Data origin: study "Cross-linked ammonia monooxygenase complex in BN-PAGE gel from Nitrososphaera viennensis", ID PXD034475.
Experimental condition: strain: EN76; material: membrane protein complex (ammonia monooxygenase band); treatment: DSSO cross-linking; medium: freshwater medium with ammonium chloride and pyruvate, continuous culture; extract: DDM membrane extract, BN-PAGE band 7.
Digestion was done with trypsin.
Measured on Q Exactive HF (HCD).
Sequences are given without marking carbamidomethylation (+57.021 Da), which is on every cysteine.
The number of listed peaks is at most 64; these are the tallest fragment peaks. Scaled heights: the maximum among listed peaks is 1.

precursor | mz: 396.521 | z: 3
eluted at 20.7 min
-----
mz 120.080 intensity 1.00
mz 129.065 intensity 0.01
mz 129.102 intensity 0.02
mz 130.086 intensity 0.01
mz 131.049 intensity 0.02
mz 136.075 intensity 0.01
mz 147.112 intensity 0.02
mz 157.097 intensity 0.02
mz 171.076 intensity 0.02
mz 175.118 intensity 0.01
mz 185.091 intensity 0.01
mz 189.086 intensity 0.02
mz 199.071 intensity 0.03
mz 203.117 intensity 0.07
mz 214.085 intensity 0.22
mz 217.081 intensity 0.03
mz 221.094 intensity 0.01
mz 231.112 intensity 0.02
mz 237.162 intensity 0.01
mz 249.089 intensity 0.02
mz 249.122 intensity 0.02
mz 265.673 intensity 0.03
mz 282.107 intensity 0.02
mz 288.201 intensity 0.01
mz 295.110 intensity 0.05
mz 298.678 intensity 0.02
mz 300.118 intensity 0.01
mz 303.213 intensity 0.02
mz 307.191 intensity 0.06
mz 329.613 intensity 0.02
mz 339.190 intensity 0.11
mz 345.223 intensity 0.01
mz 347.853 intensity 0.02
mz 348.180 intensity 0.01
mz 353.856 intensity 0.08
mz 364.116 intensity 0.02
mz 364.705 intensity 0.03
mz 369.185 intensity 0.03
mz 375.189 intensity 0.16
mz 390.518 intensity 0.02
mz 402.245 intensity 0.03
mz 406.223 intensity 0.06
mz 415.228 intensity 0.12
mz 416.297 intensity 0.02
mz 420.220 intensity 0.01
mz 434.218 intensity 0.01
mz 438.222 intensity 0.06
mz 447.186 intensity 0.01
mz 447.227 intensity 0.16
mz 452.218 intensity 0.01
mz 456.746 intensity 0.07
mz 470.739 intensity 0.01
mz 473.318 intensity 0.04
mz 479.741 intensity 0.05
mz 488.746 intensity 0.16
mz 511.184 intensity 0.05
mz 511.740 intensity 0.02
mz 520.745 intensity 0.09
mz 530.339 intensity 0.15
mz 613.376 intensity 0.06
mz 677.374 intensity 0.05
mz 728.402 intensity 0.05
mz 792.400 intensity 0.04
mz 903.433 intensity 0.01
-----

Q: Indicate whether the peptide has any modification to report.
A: Yes, specifically oxidation on M2 and oxidation on M5.

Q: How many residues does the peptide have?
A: It contains 10 residues.

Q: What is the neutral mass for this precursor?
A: 1186.541 Da [(m/z − 1.00728) × 3].

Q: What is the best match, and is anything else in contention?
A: FM[+15.9949]TDM[+15.9949]GGLRK - firm, 99%

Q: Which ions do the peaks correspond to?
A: F immonium at 120.08 | y(9)-CH4SO++ at 488.75 | parent-CH4SO+++ at 375.19 | y(8)++ at 447.23 | y(5) at 530.34 | y(8)-CH4SO++ at 415.23 | y(6)++ at 339.19 | y(9)++ at 520.75 | y(6)-CH4SO++ at 307.19 | y(6)-CH4SO at 613.38 | y(8)-H2O++ at 438.22 | b(2) at 295.11 | y(7)-CH4SO at 728.40 | y(6) at 677.37 | b(4) at 511.18 | y(4) at 473.32 | y(7) at 792.40 | TD internal at 217.08 | y(5)++ at 265.67 | TD-H2O internal at 199.07 | y(3) at 416.30 | M[+15.9949]T internal at 249.09 | y(9)-H2O++ at 511.74 | TD-CO internal at 189.09 | y(1)-H2O at 129.10 | y(1) at 147.11 | parent-H2O+++ at 390.52 | y(2) at 303.21 | b(2)-CH4SO at 231.11 | M[+15.9949]TD internal at 364.12 | M[+15.9949]T-CO internal at 221.09 | y(4)++ at 237.16 | b(4)-CH4SO at 447.19 | y(1)-NH3 at 130.09

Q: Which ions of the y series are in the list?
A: y1, y2, y3, y4, y5, y6, y7, y8 and y9.

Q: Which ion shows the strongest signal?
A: Peak at m/z 120.080, assigned F immonium: the immonium ion of phenylalanine.

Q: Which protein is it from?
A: NADH-quinone oxidoreductase subunit L (nuoL, A0A060HJE3), residues 404 to 413.

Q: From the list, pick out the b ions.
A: b2 and b4.